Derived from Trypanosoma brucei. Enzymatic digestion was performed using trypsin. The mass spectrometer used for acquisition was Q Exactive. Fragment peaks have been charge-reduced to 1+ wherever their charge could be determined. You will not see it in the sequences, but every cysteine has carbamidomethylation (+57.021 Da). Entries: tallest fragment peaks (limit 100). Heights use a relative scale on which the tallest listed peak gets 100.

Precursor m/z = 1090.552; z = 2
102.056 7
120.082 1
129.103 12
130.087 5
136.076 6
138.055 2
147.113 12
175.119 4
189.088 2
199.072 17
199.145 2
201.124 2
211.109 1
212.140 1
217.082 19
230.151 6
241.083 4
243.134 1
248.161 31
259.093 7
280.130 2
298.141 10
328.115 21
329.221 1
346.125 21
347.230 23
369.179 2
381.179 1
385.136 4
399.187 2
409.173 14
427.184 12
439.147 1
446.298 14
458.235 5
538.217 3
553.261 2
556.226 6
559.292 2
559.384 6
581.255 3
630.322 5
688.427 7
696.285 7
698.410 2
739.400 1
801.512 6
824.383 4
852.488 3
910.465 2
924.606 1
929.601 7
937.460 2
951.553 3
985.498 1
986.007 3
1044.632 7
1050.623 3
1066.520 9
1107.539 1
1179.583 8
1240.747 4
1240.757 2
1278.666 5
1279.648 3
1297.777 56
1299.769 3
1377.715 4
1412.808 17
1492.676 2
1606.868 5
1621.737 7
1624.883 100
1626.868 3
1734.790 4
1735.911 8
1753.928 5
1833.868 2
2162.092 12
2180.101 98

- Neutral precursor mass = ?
  The value is 2179.089 Da, the product of (m/z − 1.00728) and 2.

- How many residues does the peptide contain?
  It contains 20 residues.

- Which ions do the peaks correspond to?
  y1 (147.11) | y2 (248.16) | y3 (347.23) | y4 (446.30) | y5 (559.38) | y6 (688.43) | y7 (801.51) | y8 (929.60) | y9 (1044.63) | y11 (1240.75) | y12 (1297.78) | y13 (1412.81) | y15 (1624.88) | y16 (1753.93) | y18++ (985.50) | b2 (211.11) | b3 (298.14) | b4 (427.18) | b5 (556.23) | b14 (1492.68) | b15 (1621.74) | b17 (1833.87) | y1-H2O (129.10) | y1-NH3 (130.09) | y2-H2O (230.15) | y3-H2O (329.22) | y15-H2O (1606.87) | y16-H2O (1735.91) | b3-H2O (280.13) | b4-H2O (409.17) | b5-H2O (538.22) | a4 (399.19) | p (2180.10) | int SE-CO (189.09) | int SE-H2O (199.07) | int VV (199.15) | int VT (201.12) | int SE (217.08) | int EE-H2O (241.08) | int IE (243.13) | int EE (259.09) | int PDD (328.12) | int SEE (346.13) | int DGPV (369.18) | int PDDG (385.14) | int PDDGPV (581.26) | imm E (102.06) | y18++ 13C (986.01)

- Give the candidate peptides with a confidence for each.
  {"[-17.0265]-QVSEEPDDGPVDKIEIVVTK": "99%"}

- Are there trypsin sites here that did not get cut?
  Yes; the enzyme missed 1, after K13.

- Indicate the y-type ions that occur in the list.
  y1, y2, y3, y4, y5, y6, y7, y8, y9, y11, y12, y13, y15, y16 and y18.